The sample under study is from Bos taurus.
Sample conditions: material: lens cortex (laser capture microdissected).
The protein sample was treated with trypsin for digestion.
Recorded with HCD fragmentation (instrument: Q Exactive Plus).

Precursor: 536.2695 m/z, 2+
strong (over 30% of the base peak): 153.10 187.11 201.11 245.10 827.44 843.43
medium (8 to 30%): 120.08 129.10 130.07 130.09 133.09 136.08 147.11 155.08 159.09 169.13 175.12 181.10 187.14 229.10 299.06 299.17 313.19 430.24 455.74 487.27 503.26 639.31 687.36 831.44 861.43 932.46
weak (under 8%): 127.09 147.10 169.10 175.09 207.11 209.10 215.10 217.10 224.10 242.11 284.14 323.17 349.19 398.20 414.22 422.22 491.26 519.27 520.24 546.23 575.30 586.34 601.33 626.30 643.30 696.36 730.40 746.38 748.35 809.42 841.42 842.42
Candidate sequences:
1. PM[Oxidation]PGSVGPWK: very likely, 90%
2. P[Oxidation]MPGSVGPWK: long shot, 5%
The doubt is over which residue is modified.
Modified residues: oxidation on M2
Molecular formula: C49H74N12O13S
Precursor mass error: +2.4 ppm
Matched intensity: 33%
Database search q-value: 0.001
Measured neutral mass: 1070.524 Da
Stretches of unproven order: P1-M2, G4-V6, P8-W9
Fragment matches (best match): 129.10 is y_1-H2O, 130.09 is y_1-NH3, 147.11 is y_1, 159.09 is W immonium, 181.10 is b_2-CH4SO, 217.10 is a_2, 224.10 is int PGS-H2O, 242.11 is int PGS, 245.10 is b_2, 398.20 is int PGSVG, 414.22 is y_8^2, 430.24 is y_3, 487.27 is y_4, 730.40 is y_7, 809.42 is y_8-H2O, 827.44 is y_8, 861.43 is b_9-CH4SO